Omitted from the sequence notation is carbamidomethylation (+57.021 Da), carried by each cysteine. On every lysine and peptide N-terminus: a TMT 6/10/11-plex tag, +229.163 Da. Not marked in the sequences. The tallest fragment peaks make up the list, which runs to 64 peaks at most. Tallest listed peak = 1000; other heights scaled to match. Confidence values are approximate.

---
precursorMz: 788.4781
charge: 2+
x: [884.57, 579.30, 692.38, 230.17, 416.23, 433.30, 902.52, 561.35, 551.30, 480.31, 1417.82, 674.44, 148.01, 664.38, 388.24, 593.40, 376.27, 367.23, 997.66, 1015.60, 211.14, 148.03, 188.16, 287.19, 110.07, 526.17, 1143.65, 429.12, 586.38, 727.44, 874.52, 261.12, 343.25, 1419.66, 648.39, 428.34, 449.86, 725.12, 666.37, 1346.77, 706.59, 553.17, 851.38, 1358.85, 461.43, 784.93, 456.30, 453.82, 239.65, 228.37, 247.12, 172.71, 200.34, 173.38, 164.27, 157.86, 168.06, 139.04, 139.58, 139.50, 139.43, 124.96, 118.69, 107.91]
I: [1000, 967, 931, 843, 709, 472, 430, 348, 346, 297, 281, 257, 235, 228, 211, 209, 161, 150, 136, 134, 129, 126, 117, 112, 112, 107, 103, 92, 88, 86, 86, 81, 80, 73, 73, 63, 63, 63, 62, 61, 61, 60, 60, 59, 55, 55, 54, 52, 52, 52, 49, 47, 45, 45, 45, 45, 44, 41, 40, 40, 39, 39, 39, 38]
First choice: GEYLPLLQGK (99%)
Elemental formula: C68[13C]8H124N14[15N]2O19
Calculated mass: 1574.9438 Da
Matched intensity: 67%
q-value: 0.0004
Species: Mus musculus
Precursor neutral mass: 1574.942 Da
Ions assigned: 376.27 -> y1; 433.30 -> y2; 561.35 -> y3; 674.44 -> y4; 884.57 -> y6; 997.66 -> y7; 287.19 -> b1; 416.23 -> b2; 579.30 -> b3; 692.38 -> b4; 902.52 -> b6; 1015.60 -> b7; 1143.65 -> b8; 388.24 -> a2; 551.30 -> a3; 664.38 -> a4; 874.52 -> a6; 211.14 -> int(LP); 230.17 -> tag ion

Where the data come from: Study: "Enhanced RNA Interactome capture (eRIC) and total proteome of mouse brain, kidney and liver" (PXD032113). The sample was obtained from Mus musculus. Conditions of this sample: strain: C57BL/6J; genotype: wild type. The protein sample was treated with trypsin for digestion. MS instrument: Orbitrap Fusion Lumos.